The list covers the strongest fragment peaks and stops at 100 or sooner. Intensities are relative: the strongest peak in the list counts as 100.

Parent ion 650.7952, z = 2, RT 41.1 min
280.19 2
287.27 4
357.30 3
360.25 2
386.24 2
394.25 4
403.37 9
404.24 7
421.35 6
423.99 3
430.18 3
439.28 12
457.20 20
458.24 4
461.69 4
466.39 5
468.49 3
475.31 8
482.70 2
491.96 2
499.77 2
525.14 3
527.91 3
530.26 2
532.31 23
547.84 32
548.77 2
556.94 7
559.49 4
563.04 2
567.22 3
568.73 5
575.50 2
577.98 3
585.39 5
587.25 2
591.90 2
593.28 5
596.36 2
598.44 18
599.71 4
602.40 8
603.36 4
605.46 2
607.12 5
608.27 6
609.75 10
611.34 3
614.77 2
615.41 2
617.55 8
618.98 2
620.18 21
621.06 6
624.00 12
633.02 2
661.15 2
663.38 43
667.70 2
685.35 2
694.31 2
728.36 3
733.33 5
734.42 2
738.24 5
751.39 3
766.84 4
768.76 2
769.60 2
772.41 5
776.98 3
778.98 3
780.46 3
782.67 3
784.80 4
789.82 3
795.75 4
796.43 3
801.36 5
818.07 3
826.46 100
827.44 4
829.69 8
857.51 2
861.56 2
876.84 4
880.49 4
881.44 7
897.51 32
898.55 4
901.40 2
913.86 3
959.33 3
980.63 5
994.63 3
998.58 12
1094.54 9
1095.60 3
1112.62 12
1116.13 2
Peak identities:
y3	403.37
y4	532.31
y5	663.38
y6	826.46
y7	897.51
y8	998.58
y9	1112.62
b5	475.31
y9-H2O	1094.54
y9-H2O++	547.84
y10-H2O++	598.44
b5-H2O	457.20
b7-H2O	751.39
b8-NH3	881.44
y6 isotope	827.44
Candidate: STNTAYMELS[+27.9949]R (85%); alternatively something unlisted (15%)
Modifications: formylation on S10; Formula: C53H85N15O21S; Mass error: -0.5 ppm; Share of listed intensity explained: 50%; Bond coverage: 7 of 10; From protein: Ig-like domain-containing protein (A0ABK0LGP7); Protein positions: 75-85; Species: Rattus norvegicus

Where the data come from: The proteins underwent trypsin digestion. These spectra were measured on LTQ Orbitrap Elite. Fragments were measured at unit resolution, so match them within 0.5 m/z.